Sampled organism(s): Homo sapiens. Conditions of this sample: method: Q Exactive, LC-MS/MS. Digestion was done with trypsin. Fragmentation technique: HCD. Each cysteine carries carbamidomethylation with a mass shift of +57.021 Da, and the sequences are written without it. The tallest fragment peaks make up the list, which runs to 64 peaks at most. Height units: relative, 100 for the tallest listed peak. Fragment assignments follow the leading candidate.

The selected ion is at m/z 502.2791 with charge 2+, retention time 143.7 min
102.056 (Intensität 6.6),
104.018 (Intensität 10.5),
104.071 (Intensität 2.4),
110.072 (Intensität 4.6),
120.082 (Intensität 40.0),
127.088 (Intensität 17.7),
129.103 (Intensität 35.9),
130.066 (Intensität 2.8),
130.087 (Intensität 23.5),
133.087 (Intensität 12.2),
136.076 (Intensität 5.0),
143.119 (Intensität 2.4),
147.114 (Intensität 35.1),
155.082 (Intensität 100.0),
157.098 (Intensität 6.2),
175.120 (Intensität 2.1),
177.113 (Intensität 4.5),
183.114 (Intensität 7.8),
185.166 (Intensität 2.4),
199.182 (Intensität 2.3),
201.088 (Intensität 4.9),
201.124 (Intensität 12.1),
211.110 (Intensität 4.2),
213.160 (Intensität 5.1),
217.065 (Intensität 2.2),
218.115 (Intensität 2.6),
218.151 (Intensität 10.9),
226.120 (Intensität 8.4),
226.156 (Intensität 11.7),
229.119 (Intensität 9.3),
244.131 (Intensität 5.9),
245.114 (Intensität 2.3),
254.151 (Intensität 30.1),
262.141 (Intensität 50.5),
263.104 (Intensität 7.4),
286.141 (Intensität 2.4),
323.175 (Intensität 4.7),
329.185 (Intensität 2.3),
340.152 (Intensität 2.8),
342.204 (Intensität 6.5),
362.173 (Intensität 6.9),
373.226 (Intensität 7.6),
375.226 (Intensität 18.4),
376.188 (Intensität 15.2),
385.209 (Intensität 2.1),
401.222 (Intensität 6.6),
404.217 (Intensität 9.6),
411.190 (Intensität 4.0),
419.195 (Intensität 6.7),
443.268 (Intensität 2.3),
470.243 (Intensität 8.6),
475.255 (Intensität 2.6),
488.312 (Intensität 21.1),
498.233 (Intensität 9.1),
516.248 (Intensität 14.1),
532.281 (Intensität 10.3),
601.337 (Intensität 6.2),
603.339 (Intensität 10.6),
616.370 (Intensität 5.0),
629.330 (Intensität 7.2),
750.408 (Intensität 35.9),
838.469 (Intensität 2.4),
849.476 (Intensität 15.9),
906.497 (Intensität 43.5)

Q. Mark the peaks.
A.
147.114: y1
262.141: y2
375.226: y3
488.312: y4
603.339: y5
750.408: y6
849.476: y7
906.497: y8
155.082: b2
254.151: b3
401.222: b4
516.248: b5
629.330: b6
129.103: y1-H2O
130.087: y1-NH3
244.131: y2-H2O
245.114: y2-NH3
498.233: b5-H2O
127.088: a2
226.156: a3
373.226: a4
601.337: a6
157.098: int GV
201.124: int DL-CO
229.119: int DL
263.104: int FD
342.204: int DLI
362.173: int VFD
376.188: int FDL
419.195: int GVFD
475.255: int VFDL
120.082: imm. F

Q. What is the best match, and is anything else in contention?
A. PGVFDLIN(deam)K, probability 99%

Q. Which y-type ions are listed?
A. y1, y2, y3, y4, y5, y6, y7 and y8.

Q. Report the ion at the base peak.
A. Peak m/z 155.082 -> b2: the first 2 residues (PG), charge 1+.

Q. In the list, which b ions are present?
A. b2, b3, b4, b5 and b6.

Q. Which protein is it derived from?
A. Enoyl-CoA delta isomerase 2 (ECI2, O75521), residues 82 to 90.